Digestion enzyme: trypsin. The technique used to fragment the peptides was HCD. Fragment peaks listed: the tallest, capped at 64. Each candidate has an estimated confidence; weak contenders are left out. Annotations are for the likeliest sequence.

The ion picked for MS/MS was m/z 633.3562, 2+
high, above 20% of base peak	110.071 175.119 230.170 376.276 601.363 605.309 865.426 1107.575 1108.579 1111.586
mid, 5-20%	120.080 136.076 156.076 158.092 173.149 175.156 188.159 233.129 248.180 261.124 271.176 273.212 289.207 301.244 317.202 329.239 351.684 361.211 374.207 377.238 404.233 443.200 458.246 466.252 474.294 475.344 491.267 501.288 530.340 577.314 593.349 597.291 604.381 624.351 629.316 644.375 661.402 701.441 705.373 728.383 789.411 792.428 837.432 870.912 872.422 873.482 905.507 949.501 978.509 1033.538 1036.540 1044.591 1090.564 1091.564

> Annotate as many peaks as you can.
230.170 intact tag | 605.309 b4 | 175.119 y1 | 865.426 b6 | 624.351 precursor-H2O++ | 978.509 b7 | 466.252 y8-H2O++ | 661.402 y5 | 837.432 a6 | 271.176 y2-NH3 | 949.501 y8 | 317.202 b1 | 644.375 y5-NH3 | 374.207 internal PYL | 491.267 b3 | 158.092 y1-NH3 | 577.314 a4 | 289.207 a1 | 136.076 imm Y | 404.233 b2

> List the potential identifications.
[TMT6plex]-SSSNPYLIR (confidence 0.99)

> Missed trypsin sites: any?
It has none.